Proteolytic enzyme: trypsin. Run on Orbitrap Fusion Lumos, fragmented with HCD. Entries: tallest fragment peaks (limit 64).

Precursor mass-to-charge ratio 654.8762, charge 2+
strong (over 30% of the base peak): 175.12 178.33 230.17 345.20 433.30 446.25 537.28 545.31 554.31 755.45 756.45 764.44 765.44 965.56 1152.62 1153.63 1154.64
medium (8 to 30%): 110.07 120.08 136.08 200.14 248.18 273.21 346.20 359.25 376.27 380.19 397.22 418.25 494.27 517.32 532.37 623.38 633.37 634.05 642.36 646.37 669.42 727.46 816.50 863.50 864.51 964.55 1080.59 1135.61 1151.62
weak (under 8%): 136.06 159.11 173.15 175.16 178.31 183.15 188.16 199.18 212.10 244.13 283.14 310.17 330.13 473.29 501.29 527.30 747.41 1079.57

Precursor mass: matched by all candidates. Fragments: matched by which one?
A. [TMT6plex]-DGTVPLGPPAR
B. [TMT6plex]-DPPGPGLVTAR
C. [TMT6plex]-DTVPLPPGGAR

C
The matched b and y ions number 3 for A, 3 for B and 10 for C.

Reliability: 0.99
Explained peaks: y1+ (175.12) | internal PGG (212.10) | cleaved tag (230.17) | b1+ (345.20) | internal PPGGA (380.19) | a2+ (418.25) | b2+ (446.25) | a3+ (517.32) | b3-H2O+ (527.30) | y6-NH3+ (537.28) | b3+ (545.31) | y6+ (554.31) | b4+ (642.36) | a5+ (727.46) | y8-NH3+ (747.41) | b5+ (755.45) | y8+ (764.44) | y9+ (863.50) | y10+ (964.55)